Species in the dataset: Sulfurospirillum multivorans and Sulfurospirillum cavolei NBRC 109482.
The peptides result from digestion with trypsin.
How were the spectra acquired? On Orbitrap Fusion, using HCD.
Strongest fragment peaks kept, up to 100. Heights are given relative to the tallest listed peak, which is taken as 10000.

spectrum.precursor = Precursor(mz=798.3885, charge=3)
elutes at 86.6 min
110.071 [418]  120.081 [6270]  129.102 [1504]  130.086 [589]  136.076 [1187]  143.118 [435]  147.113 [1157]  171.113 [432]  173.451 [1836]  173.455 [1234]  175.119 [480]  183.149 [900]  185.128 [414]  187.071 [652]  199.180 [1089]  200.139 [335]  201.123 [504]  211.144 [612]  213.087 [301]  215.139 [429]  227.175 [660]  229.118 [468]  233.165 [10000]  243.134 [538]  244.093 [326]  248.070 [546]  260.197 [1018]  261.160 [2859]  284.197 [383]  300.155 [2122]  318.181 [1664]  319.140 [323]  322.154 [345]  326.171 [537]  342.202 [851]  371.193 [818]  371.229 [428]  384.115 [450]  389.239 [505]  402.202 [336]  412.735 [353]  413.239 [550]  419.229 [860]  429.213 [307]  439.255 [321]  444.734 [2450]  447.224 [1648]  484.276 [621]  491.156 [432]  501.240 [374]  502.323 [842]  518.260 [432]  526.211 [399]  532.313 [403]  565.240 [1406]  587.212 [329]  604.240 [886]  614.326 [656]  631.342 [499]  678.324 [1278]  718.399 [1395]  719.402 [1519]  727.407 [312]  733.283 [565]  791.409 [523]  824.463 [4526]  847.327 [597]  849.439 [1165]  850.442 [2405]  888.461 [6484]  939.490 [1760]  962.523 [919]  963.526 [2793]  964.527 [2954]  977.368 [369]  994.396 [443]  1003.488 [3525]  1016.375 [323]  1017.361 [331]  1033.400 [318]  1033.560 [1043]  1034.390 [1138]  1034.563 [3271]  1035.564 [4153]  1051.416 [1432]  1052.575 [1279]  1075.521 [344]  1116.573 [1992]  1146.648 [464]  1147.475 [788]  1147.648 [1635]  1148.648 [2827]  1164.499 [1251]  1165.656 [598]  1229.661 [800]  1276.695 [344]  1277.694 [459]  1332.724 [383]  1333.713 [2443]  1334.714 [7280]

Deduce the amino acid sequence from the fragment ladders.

The neutral mass is 2392.144 Da for the 3+ precursor at m/z 798.3885.

Reading from the C-terminal end, the y series starts at water plus a proton (19.018):
y1 175.119: +156.101 = R
y2 322.154: +147.035 = M(+15.99)
y4 565.240: +243.086 = possibly D + Q, or E + N, or G + W (order not shown)
y5 678.324: +113.084 = L/I
y6 791.409: +113.085 = L/I
y7 888.461: +97.052 = P
y8 1003.488: +115.027 = D
y9 1116.573: +113.085 = L/I
y10 1229.661: +113.088 = L/I
Going from the last y ion to the whole peptide (MH+): 1163.49 = an unresolved gap

From the N-terminus, the b series, with one proton (1.007) as its origin:
b2 248.070: +247.063 = possibly C(+57.02) + S (order not shown)
b4 491.156: +243.086 = possibly D + Q, or E + N, or G + W (order not shown)
b5 604.240: +113.084 = L/I
b6 733.283: +129.043 = E
b7 847.327: +114.044 = N
b8 994.396: +147.069 = F
b9 1051.416: +57.020 = G
b10 1164.499: +113.083 = L/I

From these steps alone: [247.063 Da][243.086 Da]LENFGLLLDPLL[243.086 Da]M[+15.9949]R. L is written for L/I.

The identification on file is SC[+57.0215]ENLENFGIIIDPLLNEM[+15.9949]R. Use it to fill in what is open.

247.063 Da is SC[+57.0215], whose residues add up to 247.063.
243.086 Da is EN, whose residues add up to 243.086.
243.086 Da is NE, whose residues add up to 243.086.
The whole peptide comes to 2392.140 Da, against 2392.144 measured.

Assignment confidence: confident
Identified fragments:
imm(F) 120.081
y(1) 175.119
b(2) 248.070
int(GII) 284.197
int(NFG) 319.140
y(2) 322.154
int(IDP) 326.171
int(IID) 342.202
y(7)-CH4SO++ 412.735
int(IIDP) 439.255
y(7)++ 444.734
b(4) 491.156
y(4)-CH4SO 501.240
y(4) 565.240
b(5)-NH3 587.212
b(5) 604.240
y(5)-CH4SO 614.326
y(5) 678.324
y(6)-CH4SO 727.407
b(6) 733.283
y(6) 791.409
y(7)-CH4SO 824.463
b(7) 847.327
y(7) 888.461
y(8)-CH4SO 939.490
b(8)-NH3 977.368
b(8) 994.396
y(8) 1003.488
b(9)-H2O 1033.400
b(9)-NH3 1034.390
b(9) 1051.416
y(9)-CH4SO 1052.575
y(9) 1116.573
b(10)-NH3 1147.475
b(10) 1164.499
y(10)-CH4SO 1165.656
y(10) 1229.661
Probably co-isolated: FIGELALMSELELK/2 at m/z 796.94, with y(1) 147.113, y(2) 260.197, b(2) 261.160, b(3) 318.181, y(3) 389.239, b(4) 447.224, y(4) 502.323, b(6) 631.342, y(6) 718.399, y(7) 849.439, y(8) 962.523, y(9) 1033.560, y(10) 1146.648